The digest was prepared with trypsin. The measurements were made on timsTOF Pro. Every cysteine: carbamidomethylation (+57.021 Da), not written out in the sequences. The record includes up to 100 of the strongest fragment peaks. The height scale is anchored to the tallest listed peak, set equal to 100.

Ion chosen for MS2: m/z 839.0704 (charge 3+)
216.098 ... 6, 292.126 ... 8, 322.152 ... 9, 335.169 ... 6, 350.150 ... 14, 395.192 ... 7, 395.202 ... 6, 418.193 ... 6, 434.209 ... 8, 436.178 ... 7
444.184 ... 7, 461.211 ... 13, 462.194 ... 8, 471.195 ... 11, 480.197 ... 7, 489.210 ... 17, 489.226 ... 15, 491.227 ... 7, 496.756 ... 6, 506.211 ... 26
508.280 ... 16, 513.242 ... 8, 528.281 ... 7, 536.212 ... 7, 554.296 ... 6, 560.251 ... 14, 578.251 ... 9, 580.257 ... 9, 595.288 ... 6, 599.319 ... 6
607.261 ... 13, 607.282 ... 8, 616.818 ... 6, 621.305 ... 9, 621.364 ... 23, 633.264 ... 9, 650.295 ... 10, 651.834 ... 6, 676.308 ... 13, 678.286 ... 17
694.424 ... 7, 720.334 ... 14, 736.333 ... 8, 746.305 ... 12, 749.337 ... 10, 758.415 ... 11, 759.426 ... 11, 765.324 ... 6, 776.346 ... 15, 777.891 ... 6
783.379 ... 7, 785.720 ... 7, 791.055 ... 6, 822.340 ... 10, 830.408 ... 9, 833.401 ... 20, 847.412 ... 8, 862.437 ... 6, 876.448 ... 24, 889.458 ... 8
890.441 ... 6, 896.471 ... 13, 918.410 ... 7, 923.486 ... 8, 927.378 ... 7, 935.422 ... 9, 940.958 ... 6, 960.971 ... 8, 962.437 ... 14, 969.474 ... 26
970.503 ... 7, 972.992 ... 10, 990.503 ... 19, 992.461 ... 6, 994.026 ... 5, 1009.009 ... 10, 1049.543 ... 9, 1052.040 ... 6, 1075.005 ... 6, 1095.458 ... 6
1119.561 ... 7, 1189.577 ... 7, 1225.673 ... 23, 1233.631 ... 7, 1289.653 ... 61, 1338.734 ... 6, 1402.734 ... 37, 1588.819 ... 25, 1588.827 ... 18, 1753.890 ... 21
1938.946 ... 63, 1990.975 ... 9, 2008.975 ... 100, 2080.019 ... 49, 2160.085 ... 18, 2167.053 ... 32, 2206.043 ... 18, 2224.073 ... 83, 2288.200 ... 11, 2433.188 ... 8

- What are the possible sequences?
  #1 SGFGSAAGEYWLGLETMHLLTM[Oxidation]K (confidence 99%)

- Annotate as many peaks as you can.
  216.098 internal-GSA
292.126 b3
322.152 internal-YW-28
350.150 internal-YW
395.192 y3
436.178 b5
489.210 b6-18
508.280 y4
536.212 internal-GEYW
560.251 b7-18
578.251 b7
616.818 y10(2+)
621.364 y5
694.424 y6-64
746.305 b9-18
758.415 y6
833.401 precursor-17(3+)
876.448 y14(2+)
889.458 y7
927.378 b10
940.958 y15(2+)
960.971 y16-17(2+)
969.474 y16(2+)
990.503 y8
1075.005 y19-18(2+)
1095.458 b11-18
1119.561 y9
1289.653 y11
1338.734 y12-64
1402.734 y12
1588.819 y13
1990.975 y17-18
2008.975 y17
2080.019 y18
2167.053 y19
2206.043 y20-18
2224.073 y20

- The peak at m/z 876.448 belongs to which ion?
  Assignment for m/z 876.448: y14(2+), i.e. the last 14 residues (YWLGLETMHLLTMK), charge 2+.

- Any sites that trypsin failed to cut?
  Zero.

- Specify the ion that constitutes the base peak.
  The ion y17 accounts for m/z 2008.975: the last 17 residues (AGEYWLGLETMHLLTMK), charge 1+.

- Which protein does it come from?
  Fibrinogen C-terminal domain-containing protein (A0A8C7NP95, Oncorhynchus mykiss), residues 147 to 169 (not unique: other genes encoding it, 4).